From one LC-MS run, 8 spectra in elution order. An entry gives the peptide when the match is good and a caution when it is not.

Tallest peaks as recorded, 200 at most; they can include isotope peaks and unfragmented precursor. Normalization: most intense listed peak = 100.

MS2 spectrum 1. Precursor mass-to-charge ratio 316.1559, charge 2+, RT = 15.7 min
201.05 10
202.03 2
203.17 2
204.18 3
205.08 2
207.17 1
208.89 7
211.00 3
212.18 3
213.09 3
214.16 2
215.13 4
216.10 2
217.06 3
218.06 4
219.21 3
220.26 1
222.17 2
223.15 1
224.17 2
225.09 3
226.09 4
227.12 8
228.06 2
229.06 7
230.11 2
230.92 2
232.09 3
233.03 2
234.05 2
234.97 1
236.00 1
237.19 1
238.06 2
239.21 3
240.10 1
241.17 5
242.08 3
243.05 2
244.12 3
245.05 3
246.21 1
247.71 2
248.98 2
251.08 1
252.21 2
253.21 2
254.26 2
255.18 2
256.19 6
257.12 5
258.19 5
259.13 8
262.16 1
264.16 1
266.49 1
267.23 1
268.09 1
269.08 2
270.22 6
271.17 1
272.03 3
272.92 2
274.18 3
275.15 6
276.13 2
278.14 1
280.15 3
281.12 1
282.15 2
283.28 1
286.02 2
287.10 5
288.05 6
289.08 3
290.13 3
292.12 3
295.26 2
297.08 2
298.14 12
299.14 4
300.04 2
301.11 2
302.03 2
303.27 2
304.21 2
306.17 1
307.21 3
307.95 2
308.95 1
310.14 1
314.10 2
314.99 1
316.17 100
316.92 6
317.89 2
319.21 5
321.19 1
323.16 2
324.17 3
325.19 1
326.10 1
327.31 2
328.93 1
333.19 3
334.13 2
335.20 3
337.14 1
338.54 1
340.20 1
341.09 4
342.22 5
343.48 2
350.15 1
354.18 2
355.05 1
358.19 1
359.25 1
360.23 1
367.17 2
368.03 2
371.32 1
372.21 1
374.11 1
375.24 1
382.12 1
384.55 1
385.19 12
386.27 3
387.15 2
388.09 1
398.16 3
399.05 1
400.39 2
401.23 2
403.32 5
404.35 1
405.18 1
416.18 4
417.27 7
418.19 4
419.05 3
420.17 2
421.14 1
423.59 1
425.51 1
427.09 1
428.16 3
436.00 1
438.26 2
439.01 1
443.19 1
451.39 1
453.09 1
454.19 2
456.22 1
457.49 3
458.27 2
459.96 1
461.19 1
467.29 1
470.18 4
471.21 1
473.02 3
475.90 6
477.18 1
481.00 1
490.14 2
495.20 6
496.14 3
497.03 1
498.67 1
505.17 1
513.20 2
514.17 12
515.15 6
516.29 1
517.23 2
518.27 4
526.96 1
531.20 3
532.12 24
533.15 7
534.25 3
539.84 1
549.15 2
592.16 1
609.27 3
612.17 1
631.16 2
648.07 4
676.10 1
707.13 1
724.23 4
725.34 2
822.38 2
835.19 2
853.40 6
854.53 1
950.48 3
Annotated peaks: none made
Candidate: unknown
Precursor neutral mass: 630.297 Da

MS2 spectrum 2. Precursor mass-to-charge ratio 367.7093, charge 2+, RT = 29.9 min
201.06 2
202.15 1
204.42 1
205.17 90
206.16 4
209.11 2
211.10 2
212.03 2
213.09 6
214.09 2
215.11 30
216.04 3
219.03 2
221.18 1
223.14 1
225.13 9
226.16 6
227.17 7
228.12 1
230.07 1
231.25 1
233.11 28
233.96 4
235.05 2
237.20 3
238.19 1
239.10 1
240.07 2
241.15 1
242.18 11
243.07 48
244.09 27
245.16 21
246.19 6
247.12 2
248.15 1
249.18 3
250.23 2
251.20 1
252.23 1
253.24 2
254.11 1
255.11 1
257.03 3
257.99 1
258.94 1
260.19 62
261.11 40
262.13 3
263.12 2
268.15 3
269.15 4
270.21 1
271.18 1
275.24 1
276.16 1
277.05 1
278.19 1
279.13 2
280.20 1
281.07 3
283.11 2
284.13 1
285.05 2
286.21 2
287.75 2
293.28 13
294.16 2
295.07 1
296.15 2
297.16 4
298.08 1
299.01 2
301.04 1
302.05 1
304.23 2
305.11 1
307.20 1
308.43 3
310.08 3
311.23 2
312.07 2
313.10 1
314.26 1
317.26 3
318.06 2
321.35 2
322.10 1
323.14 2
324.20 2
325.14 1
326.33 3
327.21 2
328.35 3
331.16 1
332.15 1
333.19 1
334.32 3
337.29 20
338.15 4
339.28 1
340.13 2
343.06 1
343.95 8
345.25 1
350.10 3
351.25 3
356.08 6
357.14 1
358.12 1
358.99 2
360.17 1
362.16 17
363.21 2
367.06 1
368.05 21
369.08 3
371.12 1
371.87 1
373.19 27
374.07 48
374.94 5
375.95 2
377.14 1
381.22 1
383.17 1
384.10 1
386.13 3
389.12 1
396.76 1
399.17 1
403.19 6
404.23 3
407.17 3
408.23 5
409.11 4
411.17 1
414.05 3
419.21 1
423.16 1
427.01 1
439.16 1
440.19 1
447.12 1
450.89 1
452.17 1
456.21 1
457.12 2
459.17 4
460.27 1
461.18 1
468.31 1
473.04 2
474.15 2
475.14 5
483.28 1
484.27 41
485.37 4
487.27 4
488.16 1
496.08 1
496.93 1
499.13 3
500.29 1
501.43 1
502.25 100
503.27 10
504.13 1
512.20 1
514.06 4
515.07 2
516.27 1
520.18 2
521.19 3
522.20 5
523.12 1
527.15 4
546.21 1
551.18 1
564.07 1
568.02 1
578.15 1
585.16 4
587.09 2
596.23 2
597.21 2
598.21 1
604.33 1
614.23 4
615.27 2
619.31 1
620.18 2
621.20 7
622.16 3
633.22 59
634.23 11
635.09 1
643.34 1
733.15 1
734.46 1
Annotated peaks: none made
Candidate: unknown
Precursor neutral mass: 733.404 Da

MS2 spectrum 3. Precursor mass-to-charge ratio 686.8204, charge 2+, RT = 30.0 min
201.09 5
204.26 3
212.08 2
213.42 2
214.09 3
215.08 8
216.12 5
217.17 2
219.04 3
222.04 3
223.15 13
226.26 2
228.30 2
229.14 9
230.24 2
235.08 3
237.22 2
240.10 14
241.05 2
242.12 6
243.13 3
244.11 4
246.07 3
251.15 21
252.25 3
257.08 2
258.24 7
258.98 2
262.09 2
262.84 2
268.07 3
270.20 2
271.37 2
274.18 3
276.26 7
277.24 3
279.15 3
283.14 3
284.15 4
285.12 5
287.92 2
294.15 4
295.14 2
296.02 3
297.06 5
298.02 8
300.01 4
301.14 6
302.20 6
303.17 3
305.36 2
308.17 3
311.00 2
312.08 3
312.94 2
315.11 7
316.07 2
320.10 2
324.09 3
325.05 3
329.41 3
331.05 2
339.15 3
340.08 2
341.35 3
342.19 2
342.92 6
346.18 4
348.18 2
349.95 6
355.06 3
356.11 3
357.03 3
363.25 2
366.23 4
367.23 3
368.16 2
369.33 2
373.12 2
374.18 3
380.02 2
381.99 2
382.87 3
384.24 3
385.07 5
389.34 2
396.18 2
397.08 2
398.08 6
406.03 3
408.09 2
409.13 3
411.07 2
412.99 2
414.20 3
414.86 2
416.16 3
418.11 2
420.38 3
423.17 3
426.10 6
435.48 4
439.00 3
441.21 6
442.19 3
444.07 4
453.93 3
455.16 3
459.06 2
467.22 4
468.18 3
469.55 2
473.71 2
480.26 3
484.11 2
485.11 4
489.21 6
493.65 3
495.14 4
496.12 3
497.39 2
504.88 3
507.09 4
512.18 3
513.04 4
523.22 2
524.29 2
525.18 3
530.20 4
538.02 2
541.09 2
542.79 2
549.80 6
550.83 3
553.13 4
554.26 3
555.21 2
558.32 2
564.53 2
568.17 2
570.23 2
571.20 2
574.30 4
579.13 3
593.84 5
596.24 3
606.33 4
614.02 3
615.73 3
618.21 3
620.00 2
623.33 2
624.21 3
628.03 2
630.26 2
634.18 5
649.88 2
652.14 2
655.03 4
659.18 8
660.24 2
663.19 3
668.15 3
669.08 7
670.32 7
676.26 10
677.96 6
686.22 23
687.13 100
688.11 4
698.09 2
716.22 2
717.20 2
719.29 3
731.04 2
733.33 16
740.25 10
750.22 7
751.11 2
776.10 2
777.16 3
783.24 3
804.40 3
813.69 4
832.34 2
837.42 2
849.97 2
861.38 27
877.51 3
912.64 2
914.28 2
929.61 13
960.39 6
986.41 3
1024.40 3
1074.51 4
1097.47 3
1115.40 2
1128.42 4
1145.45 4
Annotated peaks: none made
Candidate: no confident match
Precursor neutral mass: 1371.626 Da

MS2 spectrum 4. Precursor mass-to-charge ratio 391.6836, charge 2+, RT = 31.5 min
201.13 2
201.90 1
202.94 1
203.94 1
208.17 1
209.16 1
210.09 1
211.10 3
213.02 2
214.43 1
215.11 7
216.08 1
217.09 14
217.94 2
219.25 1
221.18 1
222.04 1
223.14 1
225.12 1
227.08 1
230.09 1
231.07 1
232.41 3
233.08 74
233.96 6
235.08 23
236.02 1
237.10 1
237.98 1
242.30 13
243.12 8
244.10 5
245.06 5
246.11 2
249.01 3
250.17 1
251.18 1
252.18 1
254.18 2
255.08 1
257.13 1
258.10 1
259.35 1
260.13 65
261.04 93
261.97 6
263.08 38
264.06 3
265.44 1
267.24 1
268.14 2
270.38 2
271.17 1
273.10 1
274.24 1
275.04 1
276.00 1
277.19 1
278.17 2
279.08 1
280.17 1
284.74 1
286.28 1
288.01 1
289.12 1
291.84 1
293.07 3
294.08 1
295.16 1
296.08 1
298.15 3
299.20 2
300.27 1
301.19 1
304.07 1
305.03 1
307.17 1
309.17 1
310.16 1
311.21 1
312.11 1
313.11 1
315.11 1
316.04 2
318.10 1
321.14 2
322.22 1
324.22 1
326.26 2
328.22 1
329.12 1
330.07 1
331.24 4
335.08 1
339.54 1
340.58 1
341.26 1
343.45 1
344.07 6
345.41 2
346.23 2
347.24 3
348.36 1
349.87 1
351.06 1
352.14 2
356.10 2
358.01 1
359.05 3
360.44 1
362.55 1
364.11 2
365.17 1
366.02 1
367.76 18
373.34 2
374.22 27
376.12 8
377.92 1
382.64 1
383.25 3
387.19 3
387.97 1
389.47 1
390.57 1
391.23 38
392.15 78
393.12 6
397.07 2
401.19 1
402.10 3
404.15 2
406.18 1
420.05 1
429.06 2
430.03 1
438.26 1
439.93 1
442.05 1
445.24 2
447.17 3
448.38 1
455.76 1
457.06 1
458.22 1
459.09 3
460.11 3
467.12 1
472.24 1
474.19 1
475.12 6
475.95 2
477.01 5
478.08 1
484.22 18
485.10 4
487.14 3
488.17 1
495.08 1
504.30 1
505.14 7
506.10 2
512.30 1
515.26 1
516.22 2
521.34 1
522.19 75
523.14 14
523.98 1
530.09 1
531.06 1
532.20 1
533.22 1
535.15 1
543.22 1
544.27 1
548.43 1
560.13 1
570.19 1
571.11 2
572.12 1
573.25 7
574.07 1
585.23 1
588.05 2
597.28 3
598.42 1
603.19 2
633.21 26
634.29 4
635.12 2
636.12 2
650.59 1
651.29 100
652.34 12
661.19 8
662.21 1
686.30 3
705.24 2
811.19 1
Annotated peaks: none made
Candidate: none found
Precursor neutral mass: 781.353 Da

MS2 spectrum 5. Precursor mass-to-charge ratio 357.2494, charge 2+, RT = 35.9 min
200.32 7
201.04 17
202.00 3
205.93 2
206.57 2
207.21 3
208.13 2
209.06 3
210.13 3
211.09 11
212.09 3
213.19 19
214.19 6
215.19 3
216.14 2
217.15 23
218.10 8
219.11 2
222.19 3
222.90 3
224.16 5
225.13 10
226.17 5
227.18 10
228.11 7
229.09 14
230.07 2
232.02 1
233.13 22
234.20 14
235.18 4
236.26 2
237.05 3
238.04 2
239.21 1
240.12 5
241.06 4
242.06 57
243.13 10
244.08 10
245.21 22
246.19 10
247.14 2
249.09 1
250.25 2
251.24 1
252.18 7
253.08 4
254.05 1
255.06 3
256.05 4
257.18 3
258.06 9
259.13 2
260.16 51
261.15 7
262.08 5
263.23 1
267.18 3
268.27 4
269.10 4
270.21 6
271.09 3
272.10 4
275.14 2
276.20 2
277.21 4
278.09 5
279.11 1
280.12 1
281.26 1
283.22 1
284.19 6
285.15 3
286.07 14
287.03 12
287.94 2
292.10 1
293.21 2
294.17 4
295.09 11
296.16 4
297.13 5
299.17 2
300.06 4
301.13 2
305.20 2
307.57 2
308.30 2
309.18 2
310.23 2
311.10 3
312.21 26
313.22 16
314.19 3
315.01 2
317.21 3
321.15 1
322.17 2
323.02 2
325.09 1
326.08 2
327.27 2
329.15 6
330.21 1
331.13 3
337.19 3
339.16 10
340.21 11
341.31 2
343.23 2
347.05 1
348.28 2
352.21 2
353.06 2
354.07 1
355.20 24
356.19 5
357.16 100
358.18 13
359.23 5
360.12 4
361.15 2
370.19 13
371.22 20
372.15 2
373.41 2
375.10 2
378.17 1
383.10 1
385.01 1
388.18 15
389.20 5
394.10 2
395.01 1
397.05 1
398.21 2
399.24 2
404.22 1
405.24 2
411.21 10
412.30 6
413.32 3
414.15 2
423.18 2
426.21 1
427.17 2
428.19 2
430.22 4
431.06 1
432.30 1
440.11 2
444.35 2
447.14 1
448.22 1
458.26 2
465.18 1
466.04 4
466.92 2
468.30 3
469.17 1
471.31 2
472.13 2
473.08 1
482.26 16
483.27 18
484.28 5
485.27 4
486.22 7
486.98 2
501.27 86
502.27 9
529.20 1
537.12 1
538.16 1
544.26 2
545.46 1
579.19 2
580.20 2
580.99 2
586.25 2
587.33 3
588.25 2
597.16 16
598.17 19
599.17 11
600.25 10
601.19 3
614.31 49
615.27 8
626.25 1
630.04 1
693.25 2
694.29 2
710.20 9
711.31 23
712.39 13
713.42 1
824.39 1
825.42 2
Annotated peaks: none made
Candidate: none found
Precursor neutral mass: 712.484 Da

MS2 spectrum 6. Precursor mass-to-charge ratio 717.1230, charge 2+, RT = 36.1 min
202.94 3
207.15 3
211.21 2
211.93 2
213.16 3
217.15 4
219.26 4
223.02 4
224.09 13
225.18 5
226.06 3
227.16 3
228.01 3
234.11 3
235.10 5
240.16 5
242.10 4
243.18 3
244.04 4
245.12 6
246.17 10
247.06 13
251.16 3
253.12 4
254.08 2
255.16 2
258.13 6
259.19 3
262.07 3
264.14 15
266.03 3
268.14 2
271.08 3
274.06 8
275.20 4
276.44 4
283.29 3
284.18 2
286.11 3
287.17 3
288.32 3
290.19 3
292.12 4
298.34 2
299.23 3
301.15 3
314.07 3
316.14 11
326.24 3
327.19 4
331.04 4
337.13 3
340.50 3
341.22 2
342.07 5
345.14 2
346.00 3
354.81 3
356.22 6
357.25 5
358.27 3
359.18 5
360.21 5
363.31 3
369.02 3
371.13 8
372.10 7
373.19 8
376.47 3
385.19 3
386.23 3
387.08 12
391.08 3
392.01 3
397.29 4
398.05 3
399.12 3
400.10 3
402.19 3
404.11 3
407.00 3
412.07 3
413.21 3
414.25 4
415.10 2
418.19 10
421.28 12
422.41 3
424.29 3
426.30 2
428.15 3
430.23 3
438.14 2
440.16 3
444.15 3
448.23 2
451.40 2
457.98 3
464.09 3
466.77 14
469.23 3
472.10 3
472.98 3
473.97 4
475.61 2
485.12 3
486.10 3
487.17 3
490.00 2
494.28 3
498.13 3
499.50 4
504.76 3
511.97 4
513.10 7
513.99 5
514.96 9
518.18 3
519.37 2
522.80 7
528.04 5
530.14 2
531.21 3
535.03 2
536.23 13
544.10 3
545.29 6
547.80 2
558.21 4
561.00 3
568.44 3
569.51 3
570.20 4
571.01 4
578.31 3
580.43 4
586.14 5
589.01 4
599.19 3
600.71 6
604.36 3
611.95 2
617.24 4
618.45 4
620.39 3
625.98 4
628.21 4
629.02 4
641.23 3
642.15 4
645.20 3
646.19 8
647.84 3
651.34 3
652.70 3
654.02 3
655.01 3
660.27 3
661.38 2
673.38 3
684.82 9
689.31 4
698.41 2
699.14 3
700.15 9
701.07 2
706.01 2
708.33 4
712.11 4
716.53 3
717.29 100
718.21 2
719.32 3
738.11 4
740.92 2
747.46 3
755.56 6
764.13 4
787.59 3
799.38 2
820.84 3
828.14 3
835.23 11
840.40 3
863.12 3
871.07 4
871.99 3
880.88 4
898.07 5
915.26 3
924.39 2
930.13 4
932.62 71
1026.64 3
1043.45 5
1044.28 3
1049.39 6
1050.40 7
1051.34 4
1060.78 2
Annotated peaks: none made
Candidate: unidentified
Precursor neutral mass: 1432.231 Da

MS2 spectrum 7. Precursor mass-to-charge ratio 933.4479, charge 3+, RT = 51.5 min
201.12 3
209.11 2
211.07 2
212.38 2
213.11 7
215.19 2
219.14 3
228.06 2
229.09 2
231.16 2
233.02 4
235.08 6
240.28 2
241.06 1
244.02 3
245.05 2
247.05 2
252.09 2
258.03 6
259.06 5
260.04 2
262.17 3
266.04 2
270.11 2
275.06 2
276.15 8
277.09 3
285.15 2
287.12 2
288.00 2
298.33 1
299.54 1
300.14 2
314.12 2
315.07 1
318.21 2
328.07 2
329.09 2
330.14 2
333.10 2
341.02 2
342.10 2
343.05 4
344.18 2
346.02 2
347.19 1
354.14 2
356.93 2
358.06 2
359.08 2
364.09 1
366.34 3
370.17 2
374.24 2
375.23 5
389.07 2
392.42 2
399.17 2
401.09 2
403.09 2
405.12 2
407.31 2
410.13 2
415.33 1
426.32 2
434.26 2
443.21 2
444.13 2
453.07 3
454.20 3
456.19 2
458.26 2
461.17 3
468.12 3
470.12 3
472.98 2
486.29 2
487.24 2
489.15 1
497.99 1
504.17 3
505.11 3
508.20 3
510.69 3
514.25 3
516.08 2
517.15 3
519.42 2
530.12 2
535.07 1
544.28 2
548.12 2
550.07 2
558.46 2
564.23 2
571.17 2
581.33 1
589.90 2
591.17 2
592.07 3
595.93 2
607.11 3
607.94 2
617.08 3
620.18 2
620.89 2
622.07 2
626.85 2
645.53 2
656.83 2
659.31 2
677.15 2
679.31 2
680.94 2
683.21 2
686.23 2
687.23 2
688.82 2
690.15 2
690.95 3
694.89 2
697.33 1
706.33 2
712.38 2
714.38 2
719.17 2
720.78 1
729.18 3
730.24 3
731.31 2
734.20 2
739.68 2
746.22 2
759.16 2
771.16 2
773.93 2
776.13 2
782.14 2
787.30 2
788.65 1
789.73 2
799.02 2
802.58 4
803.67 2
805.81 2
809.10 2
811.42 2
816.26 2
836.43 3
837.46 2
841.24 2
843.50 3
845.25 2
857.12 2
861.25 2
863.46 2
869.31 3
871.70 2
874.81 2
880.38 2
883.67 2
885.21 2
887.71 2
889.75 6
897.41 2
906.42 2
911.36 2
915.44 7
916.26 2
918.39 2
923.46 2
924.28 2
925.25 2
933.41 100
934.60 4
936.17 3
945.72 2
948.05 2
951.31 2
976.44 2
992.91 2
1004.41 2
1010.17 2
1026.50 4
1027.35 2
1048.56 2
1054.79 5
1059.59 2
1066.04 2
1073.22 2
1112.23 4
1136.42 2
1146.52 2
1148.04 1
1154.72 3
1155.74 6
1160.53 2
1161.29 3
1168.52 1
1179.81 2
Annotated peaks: none made
Candidate: no confident match
Precursor neutral mass: 2797.322 Da

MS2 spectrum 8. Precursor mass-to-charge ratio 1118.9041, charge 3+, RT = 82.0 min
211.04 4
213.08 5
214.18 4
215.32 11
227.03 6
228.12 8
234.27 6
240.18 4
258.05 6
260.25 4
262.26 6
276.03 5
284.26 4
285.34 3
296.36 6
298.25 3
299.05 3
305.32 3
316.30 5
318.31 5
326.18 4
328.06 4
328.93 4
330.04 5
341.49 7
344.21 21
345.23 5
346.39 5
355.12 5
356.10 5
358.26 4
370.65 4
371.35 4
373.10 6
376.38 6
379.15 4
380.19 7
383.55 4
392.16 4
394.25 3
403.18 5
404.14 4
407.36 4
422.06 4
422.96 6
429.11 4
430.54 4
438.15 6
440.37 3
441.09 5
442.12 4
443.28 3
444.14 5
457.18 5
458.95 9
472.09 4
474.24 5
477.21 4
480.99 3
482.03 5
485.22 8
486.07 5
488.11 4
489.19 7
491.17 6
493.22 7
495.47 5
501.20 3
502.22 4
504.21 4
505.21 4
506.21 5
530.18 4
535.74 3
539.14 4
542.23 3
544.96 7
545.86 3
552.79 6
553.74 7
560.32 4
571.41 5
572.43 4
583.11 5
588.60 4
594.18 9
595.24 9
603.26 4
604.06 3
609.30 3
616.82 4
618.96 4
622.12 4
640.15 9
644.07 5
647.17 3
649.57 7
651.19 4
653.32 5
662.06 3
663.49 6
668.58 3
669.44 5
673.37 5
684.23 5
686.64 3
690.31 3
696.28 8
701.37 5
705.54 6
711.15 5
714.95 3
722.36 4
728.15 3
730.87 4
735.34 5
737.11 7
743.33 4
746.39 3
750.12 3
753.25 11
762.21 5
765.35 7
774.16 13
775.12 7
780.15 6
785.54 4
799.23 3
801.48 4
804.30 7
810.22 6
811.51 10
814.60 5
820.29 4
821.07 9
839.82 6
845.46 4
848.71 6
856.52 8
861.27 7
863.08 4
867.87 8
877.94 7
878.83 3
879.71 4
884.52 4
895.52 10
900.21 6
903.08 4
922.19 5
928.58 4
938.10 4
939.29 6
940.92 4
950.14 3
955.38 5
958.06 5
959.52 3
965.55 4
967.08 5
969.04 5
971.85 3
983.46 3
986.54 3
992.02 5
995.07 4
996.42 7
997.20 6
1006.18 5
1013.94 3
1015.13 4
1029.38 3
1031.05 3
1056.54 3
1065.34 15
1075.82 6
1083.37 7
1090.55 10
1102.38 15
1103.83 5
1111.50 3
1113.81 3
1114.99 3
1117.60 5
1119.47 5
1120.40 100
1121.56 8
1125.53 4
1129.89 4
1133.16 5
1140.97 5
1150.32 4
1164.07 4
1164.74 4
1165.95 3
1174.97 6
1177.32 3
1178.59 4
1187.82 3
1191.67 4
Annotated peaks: none made
Candidate: none found
Precursor neutral mass: 3353.690 Da

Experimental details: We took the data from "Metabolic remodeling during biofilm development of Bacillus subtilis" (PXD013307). Origin (species): Bacillus subtilis subsp. subtilis NCIB 3610 = ATCC 6051 = DSM 10. The sample: strain: NCIB 3610; material: pellicle biofilm cells; time: 32 h. The protease here was trypsin. Fragmented using HCD. Fragment m/z values are accurate only to about 0.5.